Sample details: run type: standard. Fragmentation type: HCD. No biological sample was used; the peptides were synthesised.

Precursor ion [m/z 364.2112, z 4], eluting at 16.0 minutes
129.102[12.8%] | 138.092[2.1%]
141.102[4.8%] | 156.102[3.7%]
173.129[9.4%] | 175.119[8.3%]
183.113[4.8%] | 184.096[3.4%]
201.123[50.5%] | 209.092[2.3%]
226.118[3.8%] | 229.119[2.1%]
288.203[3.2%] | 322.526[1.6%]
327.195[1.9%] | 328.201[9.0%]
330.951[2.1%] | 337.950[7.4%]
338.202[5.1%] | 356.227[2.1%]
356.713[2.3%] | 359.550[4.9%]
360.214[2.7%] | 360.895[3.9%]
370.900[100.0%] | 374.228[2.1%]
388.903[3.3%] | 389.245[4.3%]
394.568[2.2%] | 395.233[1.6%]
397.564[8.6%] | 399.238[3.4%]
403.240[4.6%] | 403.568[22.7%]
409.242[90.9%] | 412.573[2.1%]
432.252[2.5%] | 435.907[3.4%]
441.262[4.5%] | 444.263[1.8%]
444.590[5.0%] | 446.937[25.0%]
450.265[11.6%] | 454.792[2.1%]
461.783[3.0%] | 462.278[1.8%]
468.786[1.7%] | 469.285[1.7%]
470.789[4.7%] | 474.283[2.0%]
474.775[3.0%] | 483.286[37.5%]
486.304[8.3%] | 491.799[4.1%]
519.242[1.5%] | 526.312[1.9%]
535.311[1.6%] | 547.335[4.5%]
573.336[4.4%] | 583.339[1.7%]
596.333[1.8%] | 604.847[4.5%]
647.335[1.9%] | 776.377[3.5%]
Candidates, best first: {"DLDKPRRSPTLR": "very strong"}
Calculated monoisotopic mass: 1452.8161 Da | Precursor mass error: -0.3 ppm | Explained intensity: 64% | Bond coverage: 8 of 11 | Stretches of unproven order: P5-R7, P9-T10
Peak labels:
175.119,y1
288.203,y2
486.304,y4
573.336,y5
491.799,y8^2+
328.201,y8^3+
370.900,y9^3+
409.242,y10^3+
446.937,y11^3+
229.119,b2
483.286,y8-17^2+
547.335,y9-17^2+
604.847,y10-17^2+
201.123,a2